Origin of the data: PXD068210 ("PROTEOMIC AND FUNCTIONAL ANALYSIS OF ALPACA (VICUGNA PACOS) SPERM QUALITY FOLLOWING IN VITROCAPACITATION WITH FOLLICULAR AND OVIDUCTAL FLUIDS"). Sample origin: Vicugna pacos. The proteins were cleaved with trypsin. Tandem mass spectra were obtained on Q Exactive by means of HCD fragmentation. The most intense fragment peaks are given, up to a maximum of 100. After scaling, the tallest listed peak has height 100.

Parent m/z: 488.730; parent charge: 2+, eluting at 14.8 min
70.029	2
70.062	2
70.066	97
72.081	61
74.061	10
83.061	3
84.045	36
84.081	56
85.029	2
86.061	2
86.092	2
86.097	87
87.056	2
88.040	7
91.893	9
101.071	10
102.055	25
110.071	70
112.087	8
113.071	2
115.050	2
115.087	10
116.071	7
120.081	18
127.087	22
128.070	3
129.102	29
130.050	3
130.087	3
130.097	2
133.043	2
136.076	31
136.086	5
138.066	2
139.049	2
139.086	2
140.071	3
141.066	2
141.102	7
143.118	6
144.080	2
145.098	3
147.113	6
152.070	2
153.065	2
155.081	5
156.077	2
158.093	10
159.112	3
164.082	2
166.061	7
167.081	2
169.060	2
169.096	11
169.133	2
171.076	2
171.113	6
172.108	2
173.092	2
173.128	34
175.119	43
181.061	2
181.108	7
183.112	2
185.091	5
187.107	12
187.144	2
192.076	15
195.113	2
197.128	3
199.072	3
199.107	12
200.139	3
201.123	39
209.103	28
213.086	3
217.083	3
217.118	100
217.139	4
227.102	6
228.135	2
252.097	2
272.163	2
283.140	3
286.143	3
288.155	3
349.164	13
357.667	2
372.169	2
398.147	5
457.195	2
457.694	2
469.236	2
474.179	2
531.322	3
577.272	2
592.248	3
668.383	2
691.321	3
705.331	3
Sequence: LGDVEC[+57.0215]QR
Confidence: 0.75
Precursor neutral mass: 975.445 Da
What each peak is:
| m/z | ion |
|---|---|
| 72.081 | imm V |
| 84.045 | imm E-18 |
| 86.097 | imm L/I |
| 88.040 | imm D |
| 101.071 | imm Q |
| 102.055 | imm E |
| 112.087 | imm R-17 |
| 133.043 | imm C(cam) |
| 143.118 | a2 |
| 158.093 | y1-17 |
| 171.113 | b2 |
| 175.119 | y1 |
| 286.143 | b3 |
| 592.248 | y4 |
| 691.321 | y5 |